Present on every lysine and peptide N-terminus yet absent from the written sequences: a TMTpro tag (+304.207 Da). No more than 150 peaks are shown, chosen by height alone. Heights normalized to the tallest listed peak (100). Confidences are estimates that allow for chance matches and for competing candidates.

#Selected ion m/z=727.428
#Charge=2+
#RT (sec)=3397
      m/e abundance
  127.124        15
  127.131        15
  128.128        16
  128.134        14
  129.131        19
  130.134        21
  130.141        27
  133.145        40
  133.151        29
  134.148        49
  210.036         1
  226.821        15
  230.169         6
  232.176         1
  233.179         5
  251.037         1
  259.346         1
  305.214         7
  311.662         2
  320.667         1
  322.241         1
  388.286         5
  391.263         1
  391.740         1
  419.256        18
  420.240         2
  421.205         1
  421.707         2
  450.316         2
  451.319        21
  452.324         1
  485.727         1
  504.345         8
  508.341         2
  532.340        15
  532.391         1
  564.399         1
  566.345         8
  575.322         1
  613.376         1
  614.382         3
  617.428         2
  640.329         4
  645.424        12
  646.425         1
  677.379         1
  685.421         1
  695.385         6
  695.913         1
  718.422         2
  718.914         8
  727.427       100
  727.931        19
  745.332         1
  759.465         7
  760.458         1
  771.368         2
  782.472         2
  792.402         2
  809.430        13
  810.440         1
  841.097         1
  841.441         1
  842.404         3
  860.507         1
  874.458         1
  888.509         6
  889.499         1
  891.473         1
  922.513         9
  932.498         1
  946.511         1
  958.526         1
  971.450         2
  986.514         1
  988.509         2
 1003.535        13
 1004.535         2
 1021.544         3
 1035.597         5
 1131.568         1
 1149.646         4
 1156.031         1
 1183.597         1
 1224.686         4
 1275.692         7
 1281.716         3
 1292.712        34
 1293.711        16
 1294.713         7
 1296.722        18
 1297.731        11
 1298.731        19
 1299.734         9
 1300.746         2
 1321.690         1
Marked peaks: reporter at 127.124, reporter at 127.131, reporter at 128.128, reporter at 128.134, reporter at 129.131, reporter at 130.134, reporter at 130.141, reporter at 133.145, reporter at 133.151, reporter at 134.148, cleaved tag at 305.214, a1 at 391.263, b1 at 419.256, y1 at 451.319, y1 13C at 452.324, a2 at 504.345, b2 at 532.340, y2 at 566.345, a3 at 617.428, b3 at 645.424, b3 13C at 646.425, y3-H2O at 677.379, y3 at 695.385, prec-H2O^2 at 718.422, prec-NH3^2 at 718.914, prec^2 at 727.427, prec^2 13C at 727.931, b4 at 759.465, y4-NH3 at 792.402, y4 at 809.430, y4 13C at 810.440, b5 at 888.509, y5 at 922.513, b6-NH3 at 986.514, b6 at 1003.535, b6 13C at 1004.535, y6 at 1035.597
Likeliest peptide: NLLNEDK 99%
Modifications: only the fixed ones | Chemical formula: C51[13C]14H110N12[15N]4O20 | Calculated mass: 1452.8433 Da | Matched intensity: 70% | Bond coverage: 6 of 6 | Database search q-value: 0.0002 | From protein: Outer membrane protein beta-barrel domain-containing protein (Bd0100, Q6MRI0) | Position in protein: 68-74 | Taxon: Bdellovibrio bacteriovorus | Measured neutral mass: 1452.841 Da
Probable co-eluting peptide: STM[Oxidation]MAEVTDNPAYK/3 at m/z 728.04, with y2 at 614.382, b3 at 640.329, y3 at 685.421, b4 at 771.368, y4 at 782.472, b5 at 842.404, b6 at 971.450

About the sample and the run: In terms of species, the sample is from Bdellovibrio bacteriovorus HD100. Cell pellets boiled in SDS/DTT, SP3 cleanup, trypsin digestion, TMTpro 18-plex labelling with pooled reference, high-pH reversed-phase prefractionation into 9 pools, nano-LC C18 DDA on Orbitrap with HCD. Recorded for this sample: strain: HD100 and K-12 MG1655; material: cell pellet; genotype: wild type; medium: Ca/HEPES buffer. The protease here was trypsin. Acquired on Orbitrap Fusion Lumos.